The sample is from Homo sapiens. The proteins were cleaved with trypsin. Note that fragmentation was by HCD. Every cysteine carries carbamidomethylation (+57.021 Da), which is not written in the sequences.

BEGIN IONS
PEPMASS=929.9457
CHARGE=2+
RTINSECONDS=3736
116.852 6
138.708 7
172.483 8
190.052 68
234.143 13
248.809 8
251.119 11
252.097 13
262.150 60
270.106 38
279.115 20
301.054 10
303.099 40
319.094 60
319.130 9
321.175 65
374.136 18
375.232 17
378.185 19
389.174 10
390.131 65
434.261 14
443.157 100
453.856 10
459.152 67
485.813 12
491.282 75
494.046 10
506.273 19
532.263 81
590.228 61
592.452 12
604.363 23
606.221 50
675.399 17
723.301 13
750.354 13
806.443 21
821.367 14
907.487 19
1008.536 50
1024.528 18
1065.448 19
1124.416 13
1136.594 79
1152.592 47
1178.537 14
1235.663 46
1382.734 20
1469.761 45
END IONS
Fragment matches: [(190.05, "b1"), (234.14, "y2"), (319.09, "b2"), (321.18, "y3"), (390.13, "b3"), (434.26, "y4"), (459.15, "b4-H2O"), (491.28, "y5"), (604.36, "y6"), (606.22, "b5-H2O"), (675.40, "y7"), (723.30, "b6"), (806.44, "y8"), (907.49, "y9"), (1008.54, "y10"), (1136.59, "y11"), (1235.66, "y12"), (1382.73, "y13"), (1469.76, "y14")]
Peptide: (ac)-M(ox)EASFVQTTMALGLSSK
Conf.: near certain
Theoretical neutral mass: 1857.8852 Da
From protein: RUN domain-containing protein 3A (RUNDC3A, Q59EK9)
Residues: 1-17
Protein's organism: Homo sapiens
Precursor neutral mass: 1857.877 Da